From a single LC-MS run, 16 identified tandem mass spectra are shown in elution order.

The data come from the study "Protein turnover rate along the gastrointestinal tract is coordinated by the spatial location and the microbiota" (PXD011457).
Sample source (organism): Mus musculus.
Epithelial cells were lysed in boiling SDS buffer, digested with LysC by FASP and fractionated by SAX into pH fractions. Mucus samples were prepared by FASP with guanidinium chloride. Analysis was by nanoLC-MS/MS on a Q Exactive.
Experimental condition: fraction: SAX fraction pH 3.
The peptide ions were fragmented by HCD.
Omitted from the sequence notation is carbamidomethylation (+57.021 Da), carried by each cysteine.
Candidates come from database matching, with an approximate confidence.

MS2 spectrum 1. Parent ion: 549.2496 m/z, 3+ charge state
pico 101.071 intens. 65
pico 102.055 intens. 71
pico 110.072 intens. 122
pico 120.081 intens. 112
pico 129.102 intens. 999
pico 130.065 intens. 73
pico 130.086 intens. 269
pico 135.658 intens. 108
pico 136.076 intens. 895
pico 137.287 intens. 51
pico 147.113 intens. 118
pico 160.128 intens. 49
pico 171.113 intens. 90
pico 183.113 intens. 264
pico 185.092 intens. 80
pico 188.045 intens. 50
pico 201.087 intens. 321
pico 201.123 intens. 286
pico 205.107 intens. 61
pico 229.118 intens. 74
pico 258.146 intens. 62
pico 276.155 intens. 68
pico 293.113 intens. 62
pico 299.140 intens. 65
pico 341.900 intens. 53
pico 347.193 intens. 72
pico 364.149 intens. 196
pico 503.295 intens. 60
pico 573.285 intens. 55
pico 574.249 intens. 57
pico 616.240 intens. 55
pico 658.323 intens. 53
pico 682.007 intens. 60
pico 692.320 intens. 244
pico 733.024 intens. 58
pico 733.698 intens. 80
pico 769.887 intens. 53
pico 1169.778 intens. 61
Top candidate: EVAEYYAQSGNSAEK
Confidence: 0.90
Modified residues: none | Matched intensity: 62% | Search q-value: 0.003
Fragment ions:
mz,ion
101.071,Q immonium
102.055,a1
129.102,y1-18
130.086,y1-17
136.076,Y immonium
147.113,y1
201.123,a2
229.118,b2
258.146,y2-18
276.155,y2
347.193,y3
364.149,AEY internal
574.249,b5-18
692.320,y7

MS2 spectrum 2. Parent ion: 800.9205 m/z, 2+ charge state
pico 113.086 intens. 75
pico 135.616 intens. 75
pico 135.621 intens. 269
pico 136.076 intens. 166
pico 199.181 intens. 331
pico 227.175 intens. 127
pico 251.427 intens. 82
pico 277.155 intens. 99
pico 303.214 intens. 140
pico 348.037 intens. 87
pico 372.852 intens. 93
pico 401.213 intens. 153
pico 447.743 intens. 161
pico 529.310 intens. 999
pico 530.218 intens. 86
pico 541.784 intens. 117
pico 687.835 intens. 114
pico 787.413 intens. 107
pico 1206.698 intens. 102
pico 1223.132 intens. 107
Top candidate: ILYESTHLDPERK
Confidence: 0.90
Modified residues: none | Matched intensity: 65% | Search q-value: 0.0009
Fragment ions:
mz,ion
136.076,Y immonium
199.181,a2
227.175,b2
277.155,LY internal
303.214,y2
447.743,y7^2
529.310,y4
541.784,y9^2
687.835,y11^2

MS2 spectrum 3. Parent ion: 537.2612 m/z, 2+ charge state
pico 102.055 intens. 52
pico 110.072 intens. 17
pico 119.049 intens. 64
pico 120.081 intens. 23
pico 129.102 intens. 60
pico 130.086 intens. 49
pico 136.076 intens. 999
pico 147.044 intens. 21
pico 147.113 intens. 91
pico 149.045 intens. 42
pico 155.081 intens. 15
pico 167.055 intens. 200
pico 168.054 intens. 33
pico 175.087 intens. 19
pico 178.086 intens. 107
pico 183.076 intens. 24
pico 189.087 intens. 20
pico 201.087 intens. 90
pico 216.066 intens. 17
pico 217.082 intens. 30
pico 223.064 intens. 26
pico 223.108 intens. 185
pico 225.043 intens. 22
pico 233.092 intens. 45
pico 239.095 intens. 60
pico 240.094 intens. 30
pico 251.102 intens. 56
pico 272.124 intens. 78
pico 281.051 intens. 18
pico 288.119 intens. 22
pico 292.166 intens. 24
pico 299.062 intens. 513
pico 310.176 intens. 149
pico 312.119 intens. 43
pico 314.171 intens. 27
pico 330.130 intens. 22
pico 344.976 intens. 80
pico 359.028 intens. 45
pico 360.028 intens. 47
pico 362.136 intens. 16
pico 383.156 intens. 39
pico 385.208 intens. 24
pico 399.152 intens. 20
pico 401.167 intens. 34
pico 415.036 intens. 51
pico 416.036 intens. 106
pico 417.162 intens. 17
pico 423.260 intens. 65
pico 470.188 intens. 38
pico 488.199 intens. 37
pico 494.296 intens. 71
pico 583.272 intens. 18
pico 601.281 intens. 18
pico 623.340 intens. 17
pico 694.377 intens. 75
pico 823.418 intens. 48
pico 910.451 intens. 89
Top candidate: YSEAEALYK
Confidence: 0.99
Modified residues: none | Matched intensity: 59% | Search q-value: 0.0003
Fragment ions:
mz,ion
102.055,E immonium
129.102,y1-18
130.086,y1-17
136.076,Y immonium
147.113,y1
183.076,EA-18 internal
189.087,SE-28 internal
201.087,EA internal
217.082,SE internal
223.108,a2
233.092,b2-18
251.102,b2
272.124,AEA internal
288.119,SEA internal
292.166,y2-18
310.176,y2
312.119,EAE-18 internal
314.171,EAL internal
330.130,EAE internal
362.136,b3-18
385.208,AEAL internal
401.167,EAEA internal
417.162,SEAE internal
423.260,y3
494.296,y4
623.340,y5
694.377,y6
823.418,y7
910.451,y8

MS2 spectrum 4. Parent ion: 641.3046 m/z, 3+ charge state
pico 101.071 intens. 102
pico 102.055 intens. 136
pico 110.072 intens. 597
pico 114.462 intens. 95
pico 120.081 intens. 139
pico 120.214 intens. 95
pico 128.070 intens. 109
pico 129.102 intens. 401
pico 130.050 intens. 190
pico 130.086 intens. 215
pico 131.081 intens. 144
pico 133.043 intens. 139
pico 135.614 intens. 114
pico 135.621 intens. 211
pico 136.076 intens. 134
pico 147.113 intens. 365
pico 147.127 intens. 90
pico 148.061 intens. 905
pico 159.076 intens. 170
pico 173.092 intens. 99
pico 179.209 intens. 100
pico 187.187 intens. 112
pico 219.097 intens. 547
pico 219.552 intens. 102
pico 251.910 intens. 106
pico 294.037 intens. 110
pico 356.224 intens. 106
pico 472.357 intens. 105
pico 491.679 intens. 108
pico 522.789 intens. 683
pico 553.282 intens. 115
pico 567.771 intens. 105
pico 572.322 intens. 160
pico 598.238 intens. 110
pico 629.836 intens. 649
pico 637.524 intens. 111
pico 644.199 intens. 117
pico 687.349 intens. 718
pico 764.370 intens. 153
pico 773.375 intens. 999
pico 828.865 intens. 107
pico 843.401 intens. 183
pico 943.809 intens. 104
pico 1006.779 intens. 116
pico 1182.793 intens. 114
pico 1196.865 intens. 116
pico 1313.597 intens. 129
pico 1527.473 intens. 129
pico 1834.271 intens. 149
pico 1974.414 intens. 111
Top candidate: RRNQAIYAAVDDGDASAE
Confidence: 0.90
Modified residues: none | Matched intensity: 53% | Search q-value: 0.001
Fragment ions:
mz,ion
101.071,Q immonium
102.055,E immonium
130.050,y1-18
131.081,AS-28 internal
136.076,Y immonium
148.061,y1
159.076,AS internal
219.097,y2
522.789,b9^2
572.322,b10^2
629.836,b11^2
687.349,b12^2
764.370,b14-18^2
773.375,b14^2
843.401,b16-18^2

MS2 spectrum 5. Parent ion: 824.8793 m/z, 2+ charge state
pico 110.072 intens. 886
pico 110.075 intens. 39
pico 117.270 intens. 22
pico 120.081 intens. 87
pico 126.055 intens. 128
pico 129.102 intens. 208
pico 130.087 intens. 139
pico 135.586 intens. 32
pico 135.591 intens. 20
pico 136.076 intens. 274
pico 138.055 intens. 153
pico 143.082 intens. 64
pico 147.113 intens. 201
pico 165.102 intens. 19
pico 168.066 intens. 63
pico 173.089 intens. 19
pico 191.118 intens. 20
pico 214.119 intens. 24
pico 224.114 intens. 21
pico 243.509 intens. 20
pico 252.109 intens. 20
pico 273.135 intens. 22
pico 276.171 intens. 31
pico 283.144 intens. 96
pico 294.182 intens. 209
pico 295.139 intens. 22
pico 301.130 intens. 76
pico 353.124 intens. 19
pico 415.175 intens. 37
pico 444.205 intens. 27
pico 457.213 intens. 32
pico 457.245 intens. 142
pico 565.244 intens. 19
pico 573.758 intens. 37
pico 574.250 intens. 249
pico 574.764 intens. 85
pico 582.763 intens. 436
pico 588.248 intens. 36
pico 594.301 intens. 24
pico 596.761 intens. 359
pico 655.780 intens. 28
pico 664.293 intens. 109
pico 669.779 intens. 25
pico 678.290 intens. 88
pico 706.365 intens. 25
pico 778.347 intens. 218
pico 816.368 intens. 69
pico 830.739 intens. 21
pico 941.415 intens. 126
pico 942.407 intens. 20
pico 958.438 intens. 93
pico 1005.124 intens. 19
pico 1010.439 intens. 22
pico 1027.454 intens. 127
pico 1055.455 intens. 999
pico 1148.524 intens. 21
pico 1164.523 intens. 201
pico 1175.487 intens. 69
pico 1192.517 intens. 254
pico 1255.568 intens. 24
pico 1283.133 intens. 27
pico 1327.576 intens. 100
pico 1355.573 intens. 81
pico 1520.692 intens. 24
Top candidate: (-17.03)-QGPGPSRDYNHYFK
Confidence: 0.90
Modified residues: cyclisation to pyroglutamate on the N-terminus | Matched intensity: 72% | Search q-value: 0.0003
Fragment ions:
mz,ion
110.072,H immonium
120.081,F immonium
129.102,y1-18
130.087,y1-17
136.076,Y immonium
147.113,y1
224.114,NH-28 internal
252.109,NH internal
273.135,HY-28 internal
276.171,y2-18
294.182,y2
301.130,HY internal
415.175,YNH internal
457.245,y3
588.248,b11-17^2
594.301,y4
596.761,b11^2
669.779,b12-17^2
678.290,b12^2
778.347,b8
816.368,prec-17^2
941.415,b9
1027.454,a10
1055.455,b10
1164.523,a11
1175.487,b11-17
1192.517,b11
1327.576,a12
1355.573,b12
1520.692,y13-17

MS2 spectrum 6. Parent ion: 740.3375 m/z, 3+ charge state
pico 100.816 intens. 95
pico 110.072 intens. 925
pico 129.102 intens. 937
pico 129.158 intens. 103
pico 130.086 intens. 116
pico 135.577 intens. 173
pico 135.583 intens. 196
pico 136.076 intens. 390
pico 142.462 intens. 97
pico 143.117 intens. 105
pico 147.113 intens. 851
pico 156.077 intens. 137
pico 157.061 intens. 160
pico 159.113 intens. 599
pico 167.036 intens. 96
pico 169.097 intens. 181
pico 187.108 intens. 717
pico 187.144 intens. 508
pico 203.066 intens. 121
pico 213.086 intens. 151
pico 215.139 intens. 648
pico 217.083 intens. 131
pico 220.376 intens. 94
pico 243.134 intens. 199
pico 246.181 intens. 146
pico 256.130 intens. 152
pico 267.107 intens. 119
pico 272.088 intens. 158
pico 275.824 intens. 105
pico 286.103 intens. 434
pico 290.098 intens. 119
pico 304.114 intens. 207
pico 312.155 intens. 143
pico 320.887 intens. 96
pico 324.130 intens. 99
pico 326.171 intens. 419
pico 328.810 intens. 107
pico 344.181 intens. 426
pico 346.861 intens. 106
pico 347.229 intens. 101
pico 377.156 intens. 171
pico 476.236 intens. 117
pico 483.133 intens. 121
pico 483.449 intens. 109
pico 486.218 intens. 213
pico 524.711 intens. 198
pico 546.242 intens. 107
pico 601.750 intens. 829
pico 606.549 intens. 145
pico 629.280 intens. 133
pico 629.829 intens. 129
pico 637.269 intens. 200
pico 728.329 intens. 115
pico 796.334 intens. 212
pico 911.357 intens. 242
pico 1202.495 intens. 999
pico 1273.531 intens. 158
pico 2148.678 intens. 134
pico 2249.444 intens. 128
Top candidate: VSSDTLETIAPGHDCCETVK
Confidence: 0.90
Modified residues: only the fixed ones | Matched intensity: 72% | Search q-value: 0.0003
Fragment ions:
mz,ion
110.072,H immonium
129.102,y1-18
130.086,y1-17
147.113,y1
159.113,a2
169.097,b2-18
187.108,b2
187.144,TL-28 internal
203.066,SD internal
215.139,TL internal
217.083,DT internal
243.134,LE internal
246.181,y2
256.130,b3-18
272.088,SSD-18 internal
286.103,SDT-18 internal
290.098,SSD internal
304.114,SDT internal
326.171,TLE-18 internal
344.181,TLE internal
347.229,y3
524.711,y8^2
601.750,y10^2
637.269,y11^2
796.334,y6
911.357,y7
1202.495,y10
1273.531,y11

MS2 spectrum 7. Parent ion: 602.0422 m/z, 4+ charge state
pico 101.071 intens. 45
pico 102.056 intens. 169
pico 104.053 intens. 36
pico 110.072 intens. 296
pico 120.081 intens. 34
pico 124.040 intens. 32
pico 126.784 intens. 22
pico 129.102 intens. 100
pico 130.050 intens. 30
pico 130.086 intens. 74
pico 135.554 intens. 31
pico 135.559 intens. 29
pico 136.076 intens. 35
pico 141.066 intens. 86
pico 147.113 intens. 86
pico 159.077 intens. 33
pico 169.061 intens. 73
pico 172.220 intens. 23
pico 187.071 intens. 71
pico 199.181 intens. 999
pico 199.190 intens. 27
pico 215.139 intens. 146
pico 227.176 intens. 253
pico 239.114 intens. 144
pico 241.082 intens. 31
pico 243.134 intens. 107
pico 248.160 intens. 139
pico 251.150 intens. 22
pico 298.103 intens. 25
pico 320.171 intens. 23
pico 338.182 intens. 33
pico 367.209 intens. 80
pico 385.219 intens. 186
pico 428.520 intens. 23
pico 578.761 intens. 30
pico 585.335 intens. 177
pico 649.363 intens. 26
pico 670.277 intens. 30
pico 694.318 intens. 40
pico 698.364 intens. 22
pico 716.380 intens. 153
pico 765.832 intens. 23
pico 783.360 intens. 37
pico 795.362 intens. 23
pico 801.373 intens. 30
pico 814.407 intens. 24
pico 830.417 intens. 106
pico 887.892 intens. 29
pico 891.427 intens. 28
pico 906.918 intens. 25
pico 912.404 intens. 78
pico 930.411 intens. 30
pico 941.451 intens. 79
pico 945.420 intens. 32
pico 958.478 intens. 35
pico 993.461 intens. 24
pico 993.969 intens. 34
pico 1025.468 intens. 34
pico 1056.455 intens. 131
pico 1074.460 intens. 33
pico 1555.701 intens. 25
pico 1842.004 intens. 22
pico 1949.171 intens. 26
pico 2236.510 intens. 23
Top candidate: LLEGEESRLESGM(+15.99)QNMSIHTK
Confidence: 0.90
Modified residues: oxidation on M13 | Matched intensity: 76% | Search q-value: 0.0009
Fragment ions:
mz,ion
101.071,Q immonium
102.056,E immonium
104.053,M immonium
110.072,H immonium
129.102,y1-18
130.086,y1-17
147.113,y1
159.077,EG-28 internal
169.061,EG-18 internal
187.071,EG internal
199.181,a2
215.139,LE-28 internal
227.176,b2
239.114,HT internal
243.134,LE internal
248.160,y2
251.150,IH internal
320.171,SIH-18 internal
338.182,SIH internal
367.209,y3-18
385.219,y3
585.335,y5
698.364,y6-18
716.380,y6
830.417,y7
941.451,y8-17
945.420,b17-18^2
958.478,y8
1025.468,y18^2

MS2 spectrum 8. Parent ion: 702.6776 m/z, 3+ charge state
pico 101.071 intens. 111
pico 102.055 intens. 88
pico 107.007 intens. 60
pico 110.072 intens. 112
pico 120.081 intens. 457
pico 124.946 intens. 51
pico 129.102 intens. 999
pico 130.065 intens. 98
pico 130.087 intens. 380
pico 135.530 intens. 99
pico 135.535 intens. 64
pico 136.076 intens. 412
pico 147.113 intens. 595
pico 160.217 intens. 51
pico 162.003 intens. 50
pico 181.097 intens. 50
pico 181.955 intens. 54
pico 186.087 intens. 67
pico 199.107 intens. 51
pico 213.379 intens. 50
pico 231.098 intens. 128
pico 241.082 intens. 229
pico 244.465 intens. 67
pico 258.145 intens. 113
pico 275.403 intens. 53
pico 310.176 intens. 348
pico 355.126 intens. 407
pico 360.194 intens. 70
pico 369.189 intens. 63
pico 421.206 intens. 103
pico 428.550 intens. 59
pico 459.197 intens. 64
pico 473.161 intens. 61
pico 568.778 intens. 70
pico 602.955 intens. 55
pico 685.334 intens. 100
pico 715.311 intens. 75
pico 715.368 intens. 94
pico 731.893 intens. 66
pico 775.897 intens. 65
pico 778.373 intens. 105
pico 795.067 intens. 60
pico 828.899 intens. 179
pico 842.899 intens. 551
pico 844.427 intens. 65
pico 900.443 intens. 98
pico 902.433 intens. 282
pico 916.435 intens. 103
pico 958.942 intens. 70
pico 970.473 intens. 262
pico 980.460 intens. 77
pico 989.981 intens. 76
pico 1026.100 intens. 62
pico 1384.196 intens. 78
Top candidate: TRQVCPLDNREWEFQK
Confidence: 0.90
Modified residues: only the fixed ones | Matched intensity: 49% | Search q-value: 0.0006
Fragment ions:
mz,ion
101.071,Q immonium
102.055,E immonium
120.081,F immonium
129.102,y1-18
130.087,y1-17
147.113,y1
258.145,y2-17
369.189,y5^2
568.778,y8^2
685.334,b11^2
778.373,b12^2
842.899,b13^2
916.435,b14^2
970.473,b8
980.460,b15^2

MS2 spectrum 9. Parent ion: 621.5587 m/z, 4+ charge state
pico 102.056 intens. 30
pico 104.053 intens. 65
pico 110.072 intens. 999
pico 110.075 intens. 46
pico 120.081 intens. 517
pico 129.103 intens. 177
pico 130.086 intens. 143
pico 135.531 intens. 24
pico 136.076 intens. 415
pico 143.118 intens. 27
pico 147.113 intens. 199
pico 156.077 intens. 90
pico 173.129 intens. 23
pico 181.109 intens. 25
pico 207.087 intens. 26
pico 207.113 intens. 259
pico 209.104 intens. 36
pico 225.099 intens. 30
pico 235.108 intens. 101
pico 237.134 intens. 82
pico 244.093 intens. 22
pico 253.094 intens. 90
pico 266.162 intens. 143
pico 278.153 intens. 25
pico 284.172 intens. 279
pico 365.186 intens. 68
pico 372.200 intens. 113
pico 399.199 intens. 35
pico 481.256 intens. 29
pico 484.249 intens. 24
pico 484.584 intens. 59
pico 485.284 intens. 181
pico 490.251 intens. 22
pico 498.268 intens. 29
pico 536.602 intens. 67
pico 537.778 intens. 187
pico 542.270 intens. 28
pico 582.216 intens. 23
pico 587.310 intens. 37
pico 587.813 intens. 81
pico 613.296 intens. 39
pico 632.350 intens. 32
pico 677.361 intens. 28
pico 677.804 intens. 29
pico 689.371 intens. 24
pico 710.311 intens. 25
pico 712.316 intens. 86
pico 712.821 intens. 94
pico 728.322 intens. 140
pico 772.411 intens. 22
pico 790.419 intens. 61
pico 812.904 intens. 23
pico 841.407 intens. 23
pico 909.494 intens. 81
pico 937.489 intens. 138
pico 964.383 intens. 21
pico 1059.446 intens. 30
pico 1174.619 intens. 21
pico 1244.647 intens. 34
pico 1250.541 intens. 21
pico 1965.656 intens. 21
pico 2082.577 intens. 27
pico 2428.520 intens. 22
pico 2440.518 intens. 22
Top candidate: RNTLFGTFHVAHSSSLDDVDHK
Confidence: 0.99
Modified residues: none | Matched intensity: 67% | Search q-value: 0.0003
Fragment ions:
mz,ion
110.072,H immonium
120.081,F immonium
129.103,y1-18
130.086,y1-17
147.113,y1
181.109,AH-28 internal
207.087,HS-18 internal
209.104,AH internal
225.099,HS internal
237.134,HV internal
253.094,DH internal
266.162,y2-18
284.172,y2
372.200,b3
399.199,y3
485.284,b4
490.251,b13^3
498.268,y4
537.778,b9^2
587.310,b10^2
613.296,y5
632.350,b5
689.371,b6
710.311,y6-18
728.322,y6
772.411,b7-18
790.419,b7
812.904,b15-18^2
841.407,y7
909.494,a8
937.489,b8
1244.647,b11

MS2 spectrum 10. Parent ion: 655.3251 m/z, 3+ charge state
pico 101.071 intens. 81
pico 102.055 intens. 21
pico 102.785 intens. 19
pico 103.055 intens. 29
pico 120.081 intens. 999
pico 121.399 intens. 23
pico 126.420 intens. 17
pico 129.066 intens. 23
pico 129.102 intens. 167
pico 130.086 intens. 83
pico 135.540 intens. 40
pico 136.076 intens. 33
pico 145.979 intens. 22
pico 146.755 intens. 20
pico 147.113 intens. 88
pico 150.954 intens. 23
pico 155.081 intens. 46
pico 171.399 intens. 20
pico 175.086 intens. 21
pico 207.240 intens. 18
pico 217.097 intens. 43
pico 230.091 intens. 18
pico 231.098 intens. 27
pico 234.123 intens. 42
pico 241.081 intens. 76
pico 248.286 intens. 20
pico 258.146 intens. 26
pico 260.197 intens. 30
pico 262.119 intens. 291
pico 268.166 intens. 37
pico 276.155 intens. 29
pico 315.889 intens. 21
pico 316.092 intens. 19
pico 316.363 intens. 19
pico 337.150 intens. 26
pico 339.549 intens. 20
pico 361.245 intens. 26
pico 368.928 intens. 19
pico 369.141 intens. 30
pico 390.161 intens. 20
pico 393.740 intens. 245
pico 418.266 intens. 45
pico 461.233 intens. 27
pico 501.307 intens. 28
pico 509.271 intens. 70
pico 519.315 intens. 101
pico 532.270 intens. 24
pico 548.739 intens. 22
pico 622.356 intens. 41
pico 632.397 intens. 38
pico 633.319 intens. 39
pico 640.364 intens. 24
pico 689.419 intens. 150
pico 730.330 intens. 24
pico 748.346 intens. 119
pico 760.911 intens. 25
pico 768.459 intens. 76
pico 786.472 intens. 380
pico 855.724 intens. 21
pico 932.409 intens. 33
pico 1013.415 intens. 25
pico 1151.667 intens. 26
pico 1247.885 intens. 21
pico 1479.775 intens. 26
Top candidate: EEQNKEDGTFPGLTGTLK
Confidence: 0.90
Modified residues: none | Matched intensity: 66% | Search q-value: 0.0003
Fragment ions:
mz,ion
101.071,Q immonium
102.055,a1
120.081,F immonium
129.102,y1-18
130.086,y1-17
147.113,y1
155.081,PG internal
231.098,a2
241.081,b2-18
258.146,KE internal
260.197,y2
268.166,PGL internal
361.245,y3
369.141,b3-18
393.740,y8^2
418.266,y4
501.307,y5-18
519.315,y5
632.397,y6
689.419,y7
768.459,y8-18
786.472,y8
1013.415,b9-18

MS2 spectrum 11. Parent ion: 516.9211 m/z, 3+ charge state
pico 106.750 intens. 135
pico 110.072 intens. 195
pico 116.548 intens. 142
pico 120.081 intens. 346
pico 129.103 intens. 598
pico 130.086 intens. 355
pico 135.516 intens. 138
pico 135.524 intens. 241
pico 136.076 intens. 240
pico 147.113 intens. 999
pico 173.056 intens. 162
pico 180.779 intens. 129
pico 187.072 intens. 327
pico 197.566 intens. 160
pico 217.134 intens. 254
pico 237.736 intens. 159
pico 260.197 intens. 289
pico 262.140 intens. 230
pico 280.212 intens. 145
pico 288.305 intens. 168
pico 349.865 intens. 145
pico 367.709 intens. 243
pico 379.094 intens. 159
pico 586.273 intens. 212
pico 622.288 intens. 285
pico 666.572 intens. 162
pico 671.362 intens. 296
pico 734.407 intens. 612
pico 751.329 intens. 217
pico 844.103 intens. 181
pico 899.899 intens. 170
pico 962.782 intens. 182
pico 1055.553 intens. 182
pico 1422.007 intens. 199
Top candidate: NWREIVESCDLK
Confidence: 0.90
Modified residues: only the fixed ones | Matched intensity: 34% | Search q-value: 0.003
Fragment ions:
mz,ion
129.103,y1-18
130.086,y1-17
147.113,y1
260.197,y2
586.273,b4
622.288,y5
751.329,y6

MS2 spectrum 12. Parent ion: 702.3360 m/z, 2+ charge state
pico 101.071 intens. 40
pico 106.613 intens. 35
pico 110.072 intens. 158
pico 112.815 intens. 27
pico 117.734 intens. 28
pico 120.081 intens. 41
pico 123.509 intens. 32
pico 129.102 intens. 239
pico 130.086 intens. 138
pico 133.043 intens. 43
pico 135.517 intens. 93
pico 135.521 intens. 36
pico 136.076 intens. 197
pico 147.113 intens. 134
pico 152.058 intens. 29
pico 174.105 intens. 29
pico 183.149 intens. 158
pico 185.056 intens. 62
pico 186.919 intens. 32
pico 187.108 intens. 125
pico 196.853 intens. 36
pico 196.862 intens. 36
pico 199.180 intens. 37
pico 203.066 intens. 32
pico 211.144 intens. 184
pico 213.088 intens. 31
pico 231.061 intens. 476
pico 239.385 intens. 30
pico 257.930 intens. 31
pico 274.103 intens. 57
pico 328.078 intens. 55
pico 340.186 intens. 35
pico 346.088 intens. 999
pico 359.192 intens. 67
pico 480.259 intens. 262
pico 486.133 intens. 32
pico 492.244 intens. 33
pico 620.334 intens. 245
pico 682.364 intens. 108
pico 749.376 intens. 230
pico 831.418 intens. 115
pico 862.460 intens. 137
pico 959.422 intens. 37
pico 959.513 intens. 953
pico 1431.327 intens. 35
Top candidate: DDDVPLEWRMK
Confidence: 0.99
Modified residues: none | Matched intensity: 73% | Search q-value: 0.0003
Fragment ions:
mz,ion
129.102,y1-18
130.086,y1-17
147.113,y1
183.149,PL-28 internal
203.066,a2
211.144,PL internal
231.061,b2
328.078,b3-18
340.186,PLE internal
346.088,b3
480.259,y7^2
620.334,y4
682.364,PLEWR internal
749.376,y5
862.460,y6
959.513,y7

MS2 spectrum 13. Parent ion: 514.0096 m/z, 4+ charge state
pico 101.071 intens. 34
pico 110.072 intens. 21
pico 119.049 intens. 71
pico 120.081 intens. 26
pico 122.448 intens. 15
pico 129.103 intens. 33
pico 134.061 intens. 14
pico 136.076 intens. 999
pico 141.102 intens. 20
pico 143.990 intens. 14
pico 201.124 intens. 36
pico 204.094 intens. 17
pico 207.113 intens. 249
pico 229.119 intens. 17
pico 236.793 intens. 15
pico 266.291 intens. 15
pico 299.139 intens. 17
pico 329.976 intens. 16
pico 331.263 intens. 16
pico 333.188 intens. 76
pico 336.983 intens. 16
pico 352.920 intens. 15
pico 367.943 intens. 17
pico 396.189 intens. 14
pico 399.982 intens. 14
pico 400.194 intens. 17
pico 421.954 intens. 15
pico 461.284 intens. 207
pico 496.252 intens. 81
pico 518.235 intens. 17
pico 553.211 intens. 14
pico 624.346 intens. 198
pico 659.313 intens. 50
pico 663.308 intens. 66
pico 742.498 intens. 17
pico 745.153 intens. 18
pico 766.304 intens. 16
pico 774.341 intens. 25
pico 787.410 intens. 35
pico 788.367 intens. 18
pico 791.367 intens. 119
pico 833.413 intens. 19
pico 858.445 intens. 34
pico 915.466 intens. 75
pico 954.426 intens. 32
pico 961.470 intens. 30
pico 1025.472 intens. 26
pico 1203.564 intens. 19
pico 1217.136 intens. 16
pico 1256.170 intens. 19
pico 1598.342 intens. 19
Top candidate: AYQDRYLDLGAYYSARK
Confidence: 0.90
Modified residues: none | Matched intensity: 69% | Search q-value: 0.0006
Fragment ions:
mz,ion
101.071,Q immonium
129.103,y1-18
136.076,Y immonium
201.124,LD-28 internal
207.113,a2
229.119,LD internal
400.194,QDR internal
461.284,y4
496.252,y16^4
624.346,y5
787.410,y6
788.367,b13-17^2
858.445,y7
915.466,y8
1025.472,b8

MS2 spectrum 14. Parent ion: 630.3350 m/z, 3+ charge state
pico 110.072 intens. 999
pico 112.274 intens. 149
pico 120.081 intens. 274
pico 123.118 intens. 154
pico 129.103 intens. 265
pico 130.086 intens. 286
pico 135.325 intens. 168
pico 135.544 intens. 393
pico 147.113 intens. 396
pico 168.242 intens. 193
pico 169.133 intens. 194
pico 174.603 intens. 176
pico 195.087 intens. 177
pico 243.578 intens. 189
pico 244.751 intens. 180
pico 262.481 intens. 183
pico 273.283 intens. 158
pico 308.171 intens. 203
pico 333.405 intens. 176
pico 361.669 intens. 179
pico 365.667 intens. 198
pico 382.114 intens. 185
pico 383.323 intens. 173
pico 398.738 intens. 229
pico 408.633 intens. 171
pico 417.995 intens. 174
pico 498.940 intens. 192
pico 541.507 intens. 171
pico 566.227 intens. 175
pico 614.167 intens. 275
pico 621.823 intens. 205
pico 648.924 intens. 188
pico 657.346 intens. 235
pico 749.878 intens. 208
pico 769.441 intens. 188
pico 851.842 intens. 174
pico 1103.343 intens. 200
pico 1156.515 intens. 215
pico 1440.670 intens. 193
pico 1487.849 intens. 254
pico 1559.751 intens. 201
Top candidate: HGIIGFTRSAAMAANLMK
Confidence: 0.90
Modified residues: none | Matched intensity: 35% | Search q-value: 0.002
Fragment ions:
mz,ion
110.072,H immonium
120.081,F immonium
129.103,y1-18
130.086,y1-17
147.113,y1
195.087,b2
308.171,b3
621.823,b12^2
657.346,b13^2
749.878,b15^2

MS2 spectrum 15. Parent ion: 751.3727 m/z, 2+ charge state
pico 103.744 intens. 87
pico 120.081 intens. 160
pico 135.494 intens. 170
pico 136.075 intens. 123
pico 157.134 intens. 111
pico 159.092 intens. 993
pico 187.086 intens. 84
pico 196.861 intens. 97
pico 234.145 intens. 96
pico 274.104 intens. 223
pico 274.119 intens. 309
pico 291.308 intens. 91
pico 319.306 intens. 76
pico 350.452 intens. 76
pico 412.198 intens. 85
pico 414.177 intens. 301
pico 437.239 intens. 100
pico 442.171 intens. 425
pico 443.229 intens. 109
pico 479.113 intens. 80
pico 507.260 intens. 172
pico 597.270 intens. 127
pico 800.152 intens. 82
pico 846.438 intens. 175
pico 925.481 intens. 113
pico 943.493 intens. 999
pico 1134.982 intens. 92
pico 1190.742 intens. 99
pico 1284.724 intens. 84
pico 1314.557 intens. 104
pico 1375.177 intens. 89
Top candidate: EGSWVPPELCLSK
Confidence: 0.90
Modified residues: only the fixed ones | Matched intensity: 63% | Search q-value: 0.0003
Fragment ions:
mz,ion
159.092,W immonium
234.145,y2
274.104,b3
274.119,SW internal
437.239,PPEL internal
442.171,b4-18
507.260,y4
597.270,PPELC internal
846.438,y7
925.481,y8-18
943.493,y8

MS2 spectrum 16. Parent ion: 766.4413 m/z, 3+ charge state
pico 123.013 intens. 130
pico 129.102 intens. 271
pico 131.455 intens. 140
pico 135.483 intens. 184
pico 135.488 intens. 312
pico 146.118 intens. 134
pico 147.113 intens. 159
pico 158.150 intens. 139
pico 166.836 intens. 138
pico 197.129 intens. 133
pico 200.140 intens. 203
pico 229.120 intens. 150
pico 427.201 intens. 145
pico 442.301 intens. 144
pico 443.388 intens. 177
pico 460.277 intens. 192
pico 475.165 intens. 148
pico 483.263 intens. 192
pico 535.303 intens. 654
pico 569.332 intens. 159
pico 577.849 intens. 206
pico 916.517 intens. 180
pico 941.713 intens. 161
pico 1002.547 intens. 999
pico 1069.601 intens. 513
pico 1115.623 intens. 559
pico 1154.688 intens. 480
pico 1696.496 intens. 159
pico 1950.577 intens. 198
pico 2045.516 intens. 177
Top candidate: LRKLELSDNIISGGLEVLAEK
Confidence: 0.90
Modified residues: none | Matched intensity: 46% | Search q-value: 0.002
Fragment ions:
mz,ion
129.102,y1-18
147.113,y1
229.120,EV internal
460.277,y4
535.303,b9^2
1002.547,y10
1069.601,b9
1115.623,y11